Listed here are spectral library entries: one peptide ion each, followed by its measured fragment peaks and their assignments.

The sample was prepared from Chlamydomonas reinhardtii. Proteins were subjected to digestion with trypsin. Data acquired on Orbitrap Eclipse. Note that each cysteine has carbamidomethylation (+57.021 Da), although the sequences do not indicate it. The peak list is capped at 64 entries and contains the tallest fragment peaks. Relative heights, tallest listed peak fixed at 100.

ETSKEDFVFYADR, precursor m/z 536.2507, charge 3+
mass_to_charge = 171.076; RelativeIntensity = 2
mass_to_charge = 175.119; RelativeIntensity = 13; label = y1
mass_to_charge = 181.510; RelativeIntensity = 4
mass_to_charge = 181.515; RelativeIntensity = 13
mass_to_charge = 185.092; RelativeIntensity = 2
mass_to_charge = 188.103; RelativeIntensity = 2
mass_to_charge = 198.087; RelativeIntensity = 2
mass_to_charge = 216.098; RelativeIntensity = 14
mass_to_charge = 219.149; RelativeIntensity = 3; label = int(FV-CO)
mass_to_charge = 231.098; RelativeIntensity = 2; label = b2
mass_to_charge = 235.107; RelativeIntensity = 2; label = int(YA)
mass_to_charge = 247.144; RelativeIntensity = 3; label = int(FV)
mass_to_charge = 255.108; RelativeIntensity = 4
mass_to_charge = 262.626; RelativeIntensity = 5; label = y4^2
mass_to_charge = 273.119; RelativeIntensity = 11; label = y2-NH3
mass_to_charge = 283.144; RelativeIntensity = 9; label = int(FY-CO)
mass_to_charge = 290.146; RelativeIntensity = 4; label = y2
mass_to_charge = 311.139; RelativeIntensity = 4; label = int(FY)
mass_to_charge = 336.161; RelativeIntensity = 19; label = y5^2
mass_to_charge = 344.192; RelativeIntensity = 4
mass_to_charge = 349.713; RelativeIntensity = 2
mass_to_charge = 350.214; RelativeIntensity = 4
mass_to_charge = 361.183; RelativeIntensity = 36; label = y3
mass_to_charge = 372.187; RelativeIntensity = 8
mass_to_charge = 392.145; RelativeIntensity = 3; label = int(EDF)
mass_to_charge = 405.187; RelativeIntensity = 2
mass_to_charge = 410.179; RelativeIntensity = 3; label = b7-H2O^2
mass_to_charge = 419.183; RelativeIntensity = 2; label = b7^2
mass_to_charge = 442.762; RelativeIntensity = 2
mass_to_charge = 445.716; RelativeIntensity = 2
mass_to_charge = 454.721; RelativeIntensity = 3
mass_to_charge = 459.713; RelativeIntensity = 4; label = b8-H2O^2
mass_to_charge = 524.223; RelativeIntensity = 3
mass_to_charge = 524.246; RelativeIntensity = 67; label = y4
mass_to_charge = 524.269; RelativeIntensity = 3
mass_to_charge = 526.799; RelativeIntensity = 6
mass_to_charge = 542.254; RelativeIntensity = 2; label = b9^2
mass_to_charge = 557.256; RelativeIntensity = 2; label = b5-H2O
mass_to_charge = 607.271; RelativeIntensity = 4
mass_to_charge = 619.307; RelativeIntensity = 2
mass_to_charge = 653.299; RelativeIntensity = 2; label = y5-H2O
mass_to_charge = 658.843; RelativeIntensity = 5
mass_to_charge = 671.314; RelativeIntensity = 100; label = y5
mass_to_charge = 672.283; RelativeIntensity = 13; label = b6-H2O
mass_to_charge = 688.827; RelativeIntensity = 2; label = y11^2
mass_to_charge = 689.861; RelativeIntensity = 2
mass_to_charge = 690.295; RelativeIntensity = 5; label = b6
mass_to_charge = 698.419; RelativeIntensity = 22
mass_to_charge = 699.422; RelativeIntensity = 41
mass_to_charge = 706.340; RelativeIntensity = 3
mass_to_charge = 770.382; RelativeIntensity = 6; label = y6
mass_to_charge = 801.343; RelativeIntensity = 4
mass_to_charge = 810.370; RelativeIntensity = 2
mass_to_charge = 819.351; RelativeIntensity = 30; label = b7-H2O
mass_to_charge = 837.362; RelativeIntensity = 34; label = b7
mass_to_charge = 854.511; RelativeIntensity = 2
mass_to_charge = 855.511; RelativeIntensity = 12
mass_to_charge = 890.423; RelativeIntensity = 4
mass_to_charge = 918.420; RelativeIntensity = 18; label = b8-H2O
mass_to_charge = 936.430; RelativeIntensity = 20; label = b8
mass_to_charge = 1065.487; RelativeIntensity = 4; label = b9-H2O
mass_to_charge = 1083.497; RelativeIntensity = 4; label = b9
mass_to_charge = 1545.286; RelativeIntensity = 2
mass_to_charge = 1766.337; RelativeIntensity = 2
Estimated confidence: 0.99

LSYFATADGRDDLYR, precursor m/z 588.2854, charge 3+
mass_to_charge = 155.118; RelativeIntensity = 3
mass_to_charge = 173.128; RelativeIntensity = 21; label = a2
mass_to_charge = 175.119; RelativeIntensity = 9; label = y1
mass_to_charge = 181.510; RelativeIntensity = 5
mass_to_charge = 181.515; RelativeIntensity = 6
mass_to_charge = 191.118; RelativeIntensity = 2
mass_to_charge = 201.123; RelativeIntensity = 22; label = b2
mass_to_charge = 223.108; RelativeIntensity = 6; label = int(SY-CO)
mass_to_charge = 225.098; RelativeIntensity = 2
mass_to_charge = 249.160; RelativeIntensity = 2
mass_to_charge = 251.103; RelativeIntensity = 2; label = int(SY)
mass_to_charge = 283.144; RelativeIntensity = 15; label = int(YF-CO)
mass_to_charge = 311.139; RelativeIntensity = 7; label = int(YF)
mass_to_charge = 338.182; RelativeIntensity = 2; label = y2
mass_to_charge = 346.176; RelativeIntensity = 15; label = b3-H2O
mass_to_charge = 364.186; RelativeIntensity = 4; label = b3
mass_to_charge = 382.176; RelativeIntensity = 2; label = int(YFA)
mass_to_charge = 398.172; RelativeIntensity = 2; label = int(SYF)
mass_to_charge = 447.725; RelativeIntensity = 32; label = y7^2
mass_to_charge = 451.198; RelativeIntensity = 2
mass_to_charge = 451.266; RelativeIntensity = 17; label = y3
mass_to_charge = 469.208; RelativeIntensity = 2; label = int(SYFA)
mass_to_charge = 483.260; RelativeIntensity = 3; label = a4
mass_to_charge = 505.238; RelativeIntensity = 5; label = y8^2
mass_to_charge = 511.256; RelativeIntensity = 2; label = b4
mass_to_charge = 521.579; RelativeIntensity = 8; label = y13^3
mass_to_charge = 521.914; RelativeIntensity = 14; label = y13^3+i
mass_to_charge = 527.297; RelativeIntensity = 2
mass_to_charge = 540.757; RelativeIntensity = 8; label = y9^2
mass_to_charge = 543.284; RelativeIntensity = 3
mass_to_charge = 566.293; RelativeIntensity = 6; label = y4
mass_to_charge = 578.845; RelativeIntensity = 3
mass_to_charge = 579.347; RelativeIntensity = 6
mass_to_charge = 582.280; RelativeIntensity = 4; label = parent-H2O^3
mass_to_charge = 582.615; RelativeIntensity = 7; label = parent-H2O^3+i
mass_to_charge = 591.281; RelativeIntensity = 32; label = y10^2
mass_to_charge = 617.793; RelativeIntensity = 3; label = y11-H2O^2
mass_to_charge = 626.799; RelativeIntensity = 85; label = y11^2
mass_to_charge = 681.319; RelativeIntensity = 2; label = y5
mass_to_charge = 691.327; RelativeIntensity = 4; label = y12-H2O^2
mass_to_charge = 700.333; RelativeIntensity = 82; label = y12^2
mass_to_charge = 724.435; RelativeIntensity = 6
mass_to_charge = 731.295; RelativeIntensity = 2
mass_to_charge = 772.859; RelativeIntensity = 3; label = y13-H2O^2
mass_to_charge = 776.437; RelativeIntensity = 2
mass_to_charge = 781.823; RelativeIntensity = 2
mass_to_charge = 781.865; RelativeIntensity = 100; label = y13^2
mass_to_charge = 802.332; RelativeIntensity = 2
mass_to_charge = 808.410; RelativeIntensity = 2
mass_to_charge = 816.375; RelativeIntensity = 5; label = y14-H2O^2
mass_to_charge = 816.877; RelativeIntensity = 7; label = y14-H2O^2+i
mass_to_charge = 825.380; RelativeIntensity = 75; label = y14^2
mass_to_charge = 830.373; RelativeIntensity = 6
mass_to_charge = 877.417; RelativeIntensity = 2; label = y7-NH3
mass_to_charge = 894.441; RelativeIntensity = 2; label = y7
mass_to_charge = 949.398; RelativeIntensity = 2
mass_to_charge = 950.404; RelativeIntensity = 2
mass_to_charge = 951.606; RelativeIntensity = 3
mass_to_charge = 992.443; RelativeIntensity = 2; label = y8-NH3
mass_to_charge = 1037.636; RelativeIntensity = 2
mass_to_charge = 1038.640; RelativeIntensity = 2
mass_to_charge = 1063.482; RelativeIntensity = 3; label = y9-NH3
mass_to_charge = 1112.463; RelativeIntensity = 3
mass_to_charge = 1164.528; RelativeIntensity = 2; label = y10-NH3
Estimated confidence: 0.99

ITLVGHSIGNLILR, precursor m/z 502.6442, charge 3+
mass_to_charge = 154.152; RelativeIntensity = 7
mass_to_charge = 155.380; RelativeIntensity = 8
mass_to_charge = 157.842; RelativeIntensity = 7
mass_to_charge = 159.459; RelativeIntensity = 8
mass_to_charge = 175.119; RelativeIntensity = 16; label = y1
mass_to_charge = 176.025; RelativeIntensity = 7
mass_to_charge = 181.096; RelativeIntensity = 8
mass_to_charge = 181.515; RelativeIntensity = 98
mass_to_charge = 181.520; RelativeIntensity = 35
mass_to_charge = 185.704; RelativeIntensity = 8
mass_to_charge = 187.144; RelativeIntensity = 72; label = a2
mass_to_charge = 195.087; RelativeIntensity = 15; label = int(GH)
mass_to_charge = 197.128; RelativeIntensity = 11; label = b2-H2O
mass_to_charge = 215.139; RelativeIntensity = 53; label = b2
mass_to_charge = 235.119; RelativeIntensity = 22
mass_to_charge = 238.561; RelativeIntensity = 9
mass_to_charge = 262.281; RelativeIntensity = 9
mass_to_charge = 282.674; RelativeIntensity = 9
mass_to_charge = 310.211; RelativeIntensity = 13; label = b3-H2O
mass_to_charge = 336.788; RelativeIntensity = 8
mass_to_charge = 396.712; RelativeIntensity = 78
mass_to_charge = 401.287; RelativeIntensity = 13; label = y3
mass_to_charge = 401.704; RelativeIntensity = 15
mass_to_charge = 407.383; RelativeIntensity = 9
mass_to_charge = 414.735; RelativeIntensity = 9
mass_to_charge = 445.238; RelativeIntensity = 54
mass_to_charge = 475.324; RelativeIntensity = 10
mass_to_charge = 492.293; RelativeIntensity = 34
mass_to_charge = 500.326; RelativeIntensity = 10
mass_to_charge = 511.808; RelativeIntensity = 18; label = y9^2
mass_to_charge = 522.802; RelativeIntensity = 15
mass_to_charge = 524.467; RelativeIntensity = 11
mass_to_charge = 540.320; RelativeIntensity = 54; label = y10^2
mass_to_charge = 581.349; RelativeIntensity = 12
mass_to_charge = 589.854; RelativeIntensity = 31; label = y11^2
mass_to_charge = 590.070; RelativeIntensity = 10
mass_to_charge = 597.575; RelativeIntensity = 10
mass_to_charge = 646.396; RelativeIntensity = 100; label = y12^2
mass_to_charge = 655.357; RelativeIntensity = 66
mass_to_charge = 685.435; RelativeIntensity = 39; label = y6
mass_to_charge = 688.414; RelativeIntensity = 12
mass_to_charge = 696.919; RelativeIntensity = 100; label = y13^2
mass_to_charge = 798.519; RelativeIntensity = 25; label = y7
mass_to_charge = 862.401; RelativeIntensity = 11
mass_to_charge = 885.552; RelativeIntensity = 56; label = y8
mass_to_charge = 1022.503; RelativeIntensity = 9
mass_to_charge = 1079.632; RelativeIntensity = 20; label = y10
mass_to_charge = 1238.624; RelativeIntensity = 11
mass_to_charge = 1378.670; RelativeIntensity = 10
mass_to_charge = 1432.119; RelativeIntensity = 10
mass_to_charge = 1921.122; RelativeIntensity = 11
Estimated confidence: 0.99